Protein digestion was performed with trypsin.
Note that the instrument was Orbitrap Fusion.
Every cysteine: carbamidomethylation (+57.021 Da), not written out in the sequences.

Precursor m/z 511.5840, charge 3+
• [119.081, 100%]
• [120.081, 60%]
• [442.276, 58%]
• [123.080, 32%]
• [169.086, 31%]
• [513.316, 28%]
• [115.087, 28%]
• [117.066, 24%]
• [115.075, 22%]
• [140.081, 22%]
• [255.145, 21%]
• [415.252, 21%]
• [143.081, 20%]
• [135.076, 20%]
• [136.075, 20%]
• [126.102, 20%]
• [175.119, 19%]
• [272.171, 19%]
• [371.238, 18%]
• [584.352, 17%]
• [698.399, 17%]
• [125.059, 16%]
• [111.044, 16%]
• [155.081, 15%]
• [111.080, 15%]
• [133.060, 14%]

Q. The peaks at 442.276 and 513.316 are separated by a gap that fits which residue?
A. The interval measures 71.040 and matches alanine (A), residue mass 71.037.

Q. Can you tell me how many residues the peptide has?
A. Its length is 15 residues.

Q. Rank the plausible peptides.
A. AAEAETDFNAAAVPR (prob. 0.99)

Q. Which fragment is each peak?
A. 115.087 (a2+) | 120.081 (imm. F) | 143.081 (b2+) | 175.119 (y1+) | 255.145 (y2-NH3+) | 272.171 (y2+) | 371.238 (y3+) | 442.276 (y4+) | 513.316 (y5+) | 584.352 (y6+) | 698.399 (y7+)

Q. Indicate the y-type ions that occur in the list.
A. y1, y2, y3, y4, y5, y6 and y7.

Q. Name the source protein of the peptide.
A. SAM domain-containing protein (CHLRE_10g419950v5, A0A2K3D937), residues 107 to 121.

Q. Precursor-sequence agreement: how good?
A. The deviation from the calculated m/z of 511.5828 is +2.3 ppm.

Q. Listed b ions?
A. b2.